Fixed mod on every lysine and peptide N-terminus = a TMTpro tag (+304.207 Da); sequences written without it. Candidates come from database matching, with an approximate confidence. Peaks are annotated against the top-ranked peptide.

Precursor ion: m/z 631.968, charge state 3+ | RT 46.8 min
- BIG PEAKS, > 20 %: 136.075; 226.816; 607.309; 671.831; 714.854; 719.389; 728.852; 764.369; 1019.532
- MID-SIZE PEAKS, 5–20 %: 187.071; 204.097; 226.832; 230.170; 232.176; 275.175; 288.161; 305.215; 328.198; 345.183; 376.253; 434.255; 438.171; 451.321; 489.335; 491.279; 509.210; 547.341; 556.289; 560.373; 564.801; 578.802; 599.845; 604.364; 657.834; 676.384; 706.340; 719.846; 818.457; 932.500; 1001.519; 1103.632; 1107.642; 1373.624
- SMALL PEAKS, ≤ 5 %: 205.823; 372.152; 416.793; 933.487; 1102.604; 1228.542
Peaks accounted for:
y2 +NA 204.097
b1 +E 434.255
b2 +G 491.279
b3 +L 604.364
b4 +D 719.389
b5 +V 818.457
b6 +N 932.500
b7 +S 1019.532
b8++ +H 578.802
b9++ +G 607.309
b10++ +E 671.831
b11++ +N 728.852
b12++ +A 764.369
y2-NH3 187.071
b7-H2O 1001.519
b11-H2O++ 719.846
int(GENA) 372.152
int(HGEN) 438.171
imm(Y) 136.075
tag ion 305.215
Rank 1: EGLDVNSHGENAYNA
Confidence: 99%
Mods: only the fixed ones
Molecular formula: C73[13C]7H121N21[15N]2O30
Measured neutral mass: 1892.882 Da
Residues the ladder does not order: N14-A15

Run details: Enzymatic digestion was performed using trypsin. Measured on Orbitrap Fusion Lumos.